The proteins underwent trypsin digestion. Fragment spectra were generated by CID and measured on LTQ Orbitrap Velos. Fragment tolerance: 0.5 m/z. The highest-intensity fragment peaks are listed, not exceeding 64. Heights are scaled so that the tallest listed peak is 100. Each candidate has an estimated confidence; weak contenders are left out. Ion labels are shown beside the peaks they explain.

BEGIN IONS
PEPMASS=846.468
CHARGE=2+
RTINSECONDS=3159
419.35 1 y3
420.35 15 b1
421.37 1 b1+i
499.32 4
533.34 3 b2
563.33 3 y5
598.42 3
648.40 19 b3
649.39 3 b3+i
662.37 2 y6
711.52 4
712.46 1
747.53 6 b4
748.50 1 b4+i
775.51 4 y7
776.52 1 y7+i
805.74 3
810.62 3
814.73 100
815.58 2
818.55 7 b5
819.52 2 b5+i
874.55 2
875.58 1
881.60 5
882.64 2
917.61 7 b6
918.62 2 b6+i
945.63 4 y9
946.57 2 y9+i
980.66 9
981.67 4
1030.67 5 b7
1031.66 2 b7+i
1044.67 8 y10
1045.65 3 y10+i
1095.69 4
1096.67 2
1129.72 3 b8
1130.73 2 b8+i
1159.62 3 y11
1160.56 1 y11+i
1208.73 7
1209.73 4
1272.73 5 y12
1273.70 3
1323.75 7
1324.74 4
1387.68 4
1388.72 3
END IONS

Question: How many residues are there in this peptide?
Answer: It contains 13 residues.

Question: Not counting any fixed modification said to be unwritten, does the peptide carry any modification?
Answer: Yes. Present: an iTRAQ 8-plex tag on the N-terminus and oxidation on M11.

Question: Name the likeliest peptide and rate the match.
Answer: (itraq8)-DLDVAVLVGSM(ox)PR
Confidence in the match: secure, 99%

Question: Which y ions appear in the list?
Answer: y3, y5, y6, y7, y9, y10, y11 and y12.

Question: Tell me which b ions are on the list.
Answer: b1, b2, b3, b4, b5, b6, b7 and b8.